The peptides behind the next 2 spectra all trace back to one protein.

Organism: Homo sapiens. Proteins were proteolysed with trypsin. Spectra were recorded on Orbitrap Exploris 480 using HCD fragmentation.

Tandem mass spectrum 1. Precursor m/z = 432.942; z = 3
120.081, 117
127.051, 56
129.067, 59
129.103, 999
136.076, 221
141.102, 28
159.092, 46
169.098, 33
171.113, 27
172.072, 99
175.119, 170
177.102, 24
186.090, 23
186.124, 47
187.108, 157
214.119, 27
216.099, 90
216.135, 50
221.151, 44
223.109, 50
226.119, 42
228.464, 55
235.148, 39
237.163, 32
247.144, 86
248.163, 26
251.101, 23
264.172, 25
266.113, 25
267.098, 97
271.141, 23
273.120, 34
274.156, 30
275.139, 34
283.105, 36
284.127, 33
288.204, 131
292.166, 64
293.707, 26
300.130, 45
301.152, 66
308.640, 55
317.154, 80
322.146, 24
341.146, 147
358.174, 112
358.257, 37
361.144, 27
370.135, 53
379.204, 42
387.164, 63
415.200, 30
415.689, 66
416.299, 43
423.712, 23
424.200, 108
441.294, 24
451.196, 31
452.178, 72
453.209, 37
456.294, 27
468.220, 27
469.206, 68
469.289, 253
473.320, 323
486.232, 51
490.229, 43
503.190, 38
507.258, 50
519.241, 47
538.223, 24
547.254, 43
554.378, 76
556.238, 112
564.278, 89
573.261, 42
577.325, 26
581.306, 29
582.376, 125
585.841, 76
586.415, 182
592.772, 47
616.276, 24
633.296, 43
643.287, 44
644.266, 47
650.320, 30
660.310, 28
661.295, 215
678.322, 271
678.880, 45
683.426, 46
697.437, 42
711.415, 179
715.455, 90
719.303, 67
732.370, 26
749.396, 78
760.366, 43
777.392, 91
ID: ARLQIEIGKLR
Confidence: confident
Explained peaks: y1 at 175.119 | b4(2+) at 235.148 | y4(2+) at 237.163 | y2 at 288.204 | y5(2+) at 293.707 | y3 at 416.299 | a4 at 441.294 | y4-NH3 at 456.294 | b4 at 469.289 | y4 at 473.320 | a5 at 554.378 | b5 at 582.376 | a6 at 683.426 | y6-H2O at 697.437 | b6 at 711.415 | y6 at 715.455

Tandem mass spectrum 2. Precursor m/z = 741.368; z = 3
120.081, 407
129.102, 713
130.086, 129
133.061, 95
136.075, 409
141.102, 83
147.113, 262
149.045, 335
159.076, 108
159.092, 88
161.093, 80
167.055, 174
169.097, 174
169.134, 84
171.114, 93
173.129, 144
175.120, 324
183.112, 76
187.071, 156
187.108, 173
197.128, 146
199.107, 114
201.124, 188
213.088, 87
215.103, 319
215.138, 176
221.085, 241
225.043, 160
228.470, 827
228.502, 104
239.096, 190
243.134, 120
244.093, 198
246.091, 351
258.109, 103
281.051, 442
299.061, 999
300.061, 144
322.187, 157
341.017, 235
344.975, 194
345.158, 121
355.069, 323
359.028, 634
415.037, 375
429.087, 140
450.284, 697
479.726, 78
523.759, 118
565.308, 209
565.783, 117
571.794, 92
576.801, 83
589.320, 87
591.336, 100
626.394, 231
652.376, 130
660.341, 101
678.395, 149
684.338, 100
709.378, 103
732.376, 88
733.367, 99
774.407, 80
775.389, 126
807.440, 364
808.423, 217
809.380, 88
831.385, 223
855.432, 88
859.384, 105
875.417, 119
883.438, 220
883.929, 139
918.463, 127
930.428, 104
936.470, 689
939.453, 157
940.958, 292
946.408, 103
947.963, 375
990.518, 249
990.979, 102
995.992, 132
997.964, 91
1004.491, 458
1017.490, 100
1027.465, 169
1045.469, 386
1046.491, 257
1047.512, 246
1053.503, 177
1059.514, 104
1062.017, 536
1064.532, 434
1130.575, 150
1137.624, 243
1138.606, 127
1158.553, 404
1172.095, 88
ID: VDLENRCQSLQEELDFRK
Confidence: confident
Explained peaks: immonium F at 120.081 | y1-H2O at 129.102 | y1-NH3 at 130.086 | y1 at 147.113 | a2 at 187.108 | b2 at 215.103 | y3 at 450.284 | b8(2+) at 479.726 | y8-H2O(2+) at 523.759 | y4 at 565.308 | y9(2+) at 589.320 | y5 at 678.395 | y6 at 807.440 | y14(2+) at 883.438 | y7-H2O at 918.463 | y7 at 936.470 | y15-NH3(2+) at 939.453 | y15(2+) at 947.963 | y16-NH3(2+) at 995.992 | y16(2+) at 1004.491 | b9-H2O at 1027.465 | b9 at 1045.469 | y8-NH3 at 1047.512 | y17-NH3(2+) at 1053.503 | y17(2+) at 1062.017 | y8 at 1064.532 | b10 at 1158.553

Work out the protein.
Lamin-B2 (LMNB2, Q03252).

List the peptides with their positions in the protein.
ARLQIEIGKLR (115-125), VDLENRCQSLQEELDFRK (206-223).

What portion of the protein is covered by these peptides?
29 of 620 residues (5%).